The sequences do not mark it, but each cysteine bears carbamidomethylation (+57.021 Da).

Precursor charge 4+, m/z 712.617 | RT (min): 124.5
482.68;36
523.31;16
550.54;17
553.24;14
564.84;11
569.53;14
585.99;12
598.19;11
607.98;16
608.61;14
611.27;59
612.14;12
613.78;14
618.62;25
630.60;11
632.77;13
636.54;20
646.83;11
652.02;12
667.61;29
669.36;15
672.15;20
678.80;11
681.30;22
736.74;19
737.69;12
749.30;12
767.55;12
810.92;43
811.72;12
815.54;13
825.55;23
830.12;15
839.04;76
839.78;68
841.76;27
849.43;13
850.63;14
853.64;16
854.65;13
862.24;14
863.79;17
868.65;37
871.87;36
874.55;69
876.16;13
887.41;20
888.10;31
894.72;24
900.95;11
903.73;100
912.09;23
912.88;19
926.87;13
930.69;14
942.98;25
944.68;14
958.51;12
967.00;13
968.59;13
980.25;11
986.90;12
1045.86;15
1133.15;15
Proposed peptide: ILEKVEEAEEGSQALDLKEVMDGVSK isolated at M+1
Estimated probability: 0.45
Other possibilities: ILEKVEEAEEGSQ[Deamidated]ALDLKEVMDGVSK (prob. 0.40); other (prob. 0.15)
Organism: Bos taurus
Explained peaks, assuming the first: y6 at 636.54, y11(2+) at 611.27, y17(2+) at 903.73, y24(3+) at 874.55, b7 at 841.76, b16(2+) at 871.87, y16(2+) or b23(3+) at 839.04, b8-H2O or y17-H2O(2+) at 894.72

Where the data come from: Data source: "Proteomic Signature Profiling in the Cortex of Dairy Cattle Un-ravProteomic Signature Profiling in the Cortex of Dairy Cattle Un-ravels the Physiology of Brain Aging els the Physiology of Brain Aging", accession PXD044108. Source species: Bos taurus. Sample details: material: brain cortex; health: healthy; treatment: aged (16-24 years). The proteins had been digested by trypsin. MS instrument: LTQ Orbitrap | fragmentation: CID. MS2 resolution: low (0.5 m/z tolerance).